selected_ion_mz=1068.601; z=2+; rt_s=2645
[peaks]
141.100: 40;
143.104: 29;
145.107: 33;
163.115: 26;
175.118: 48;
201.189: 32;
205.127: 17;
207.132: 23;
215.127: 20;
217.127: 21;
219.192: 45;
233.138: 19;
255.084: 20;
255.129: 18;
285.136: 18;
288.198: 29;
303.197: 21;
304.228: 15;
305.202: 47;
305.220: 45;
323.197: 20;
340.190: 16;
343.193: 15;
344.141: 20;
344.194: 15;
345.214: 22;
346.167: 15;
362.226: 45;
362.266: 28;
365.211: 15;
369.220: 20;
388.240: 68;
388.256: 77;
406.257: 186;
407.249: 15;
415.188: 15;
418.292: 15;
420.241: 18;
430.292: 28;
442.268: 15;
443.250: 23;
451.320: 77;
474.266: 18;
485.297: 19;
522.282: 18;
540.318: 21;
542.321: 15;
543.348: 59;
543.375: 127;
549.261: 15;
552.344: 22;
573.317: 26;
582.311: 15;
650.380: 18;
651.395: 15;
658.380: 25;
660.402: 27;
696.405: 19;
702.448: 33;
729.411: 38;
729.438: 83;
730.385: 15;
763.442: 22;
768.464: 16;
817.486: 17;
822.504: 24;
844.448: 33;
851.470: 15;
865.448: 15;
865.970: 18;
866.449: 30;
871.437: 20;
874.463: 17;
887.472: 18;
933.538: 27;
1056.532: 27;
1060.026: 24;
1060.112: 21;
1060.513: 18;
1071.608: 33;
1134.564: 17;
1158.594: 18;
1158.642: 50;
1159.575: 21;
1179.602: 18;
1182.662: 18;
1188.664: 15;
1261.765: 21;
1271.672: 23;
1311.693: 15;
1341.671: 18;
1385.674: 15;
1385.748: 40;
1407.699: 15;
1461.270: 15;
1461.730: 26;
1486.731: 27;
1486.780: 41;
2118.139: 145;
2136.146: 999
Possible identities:
1. (+304.21)-TPFTNLSQVDADLALAR (confidence 90%)
Modifications: an iTRAQ 8-plex tag on the N-terminus
Monoisotopic mass: 2135.1529 Da
Backbone bonds with an ion: 10 of 16
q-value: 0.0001
Measured neutral mass: 2135.187 Da
Residues whose order the peaks leave open: P2-F3, S7-V9, L13-A16
Fragment ions: y_1 175.118 | b_1 406.257 | b_2-H2O 485.297 | y_5 543.348 | b_3 650.380 | y_6 658.380 | y_7 729.438 | y_8 844.448 | y_16^2 865.970 | y_11 1158.594 | y_12 1271.672 | y_13 1385.748 | b_11-NH3 1461.730 | y_14 1486.780 | prec 2136.146

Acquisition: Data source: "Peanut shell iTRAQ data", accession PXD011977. The material is from Arachis hypogaea. Sample details: run type: fraction series; material: shell; extract: high-pH reversed-phase peptide fraction; itraq channels: mixed treatment conditions. The digest was prepared with trypsin. Tandem mass spectra were obtained on TripleTOF 5600.